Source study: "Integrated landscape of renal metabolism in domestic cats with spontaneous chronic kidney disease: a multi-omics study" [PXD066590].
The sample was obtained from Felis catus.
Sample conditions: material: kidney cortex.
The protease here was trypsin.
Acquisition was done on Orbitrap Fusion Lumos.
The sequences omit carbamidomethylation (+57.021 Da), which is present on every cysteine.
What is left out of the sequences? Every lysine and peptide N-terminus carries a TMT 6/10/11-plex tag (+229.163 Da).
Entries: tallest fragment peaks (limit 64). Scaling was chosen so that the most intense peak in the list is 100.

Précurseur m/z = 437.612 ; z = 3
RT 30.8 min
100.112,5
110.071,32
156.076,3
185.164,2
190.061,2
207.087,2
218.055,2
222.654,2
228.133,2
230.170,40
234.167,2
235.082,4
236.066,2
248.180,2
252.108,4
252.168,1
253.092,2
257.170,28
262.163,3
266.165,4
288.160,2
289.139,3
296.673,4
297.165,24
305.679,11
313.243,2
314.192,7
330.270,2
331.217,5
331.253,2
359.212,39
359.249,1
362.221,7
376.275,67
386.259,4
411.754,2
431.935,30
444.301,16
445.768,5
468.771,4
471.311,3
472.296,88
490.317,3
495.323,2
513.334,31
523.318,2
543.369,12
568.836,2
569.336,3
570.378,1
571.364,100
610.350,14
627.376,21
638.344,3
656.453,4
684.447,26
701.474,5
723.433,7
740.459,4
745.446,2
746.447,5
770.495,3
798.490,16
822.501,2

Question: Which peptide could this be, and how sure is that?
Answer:
1. EIVINHK 0.99

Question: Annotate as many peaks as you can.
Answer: 110.071: immonium H; 228.133: internal-IN; 230.170: cleaved tag; 252.108: internal-NH; 257.170: y(2)++; 305.679: y(3)-NH3++; 314.192: y(3)++; 331.217: a(1)+; 359.212: b(1)+; 359.249: y(1)-NH3+; 362.221: y(4)-NH3++; 376.275: y(1)+; 411.754: y(5)-NH3++; 431.935: p-NH3+++; 444.301: a(2)+; 472.296: b(2)+; 495.323: y(2)-H2O+; 513.334: y(2)+; 543.369: a(3)+; 571.364: b(3)+; 610.350: y(3)-NH3+; 627.376: y(3)+; 656.453: a(4)+; 684.447: b(4)+; 723.433: y(4)-NH3+; 740.459: y(4)+; 770.495: a(5)+; 798.490: b(5)+; 822.501: y(5)-NH3+

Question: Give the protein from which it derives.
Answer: EGF-like domain-containing protein (LRP2, A0ABI8A380), residues 3262 to 3268.

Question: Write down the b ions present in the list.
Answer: b1, b2, b3, b4 and b5.

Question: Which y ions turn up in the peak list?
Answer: y1, y2, y3 and y4.

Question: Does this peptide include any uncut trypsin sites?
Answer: Count: 0.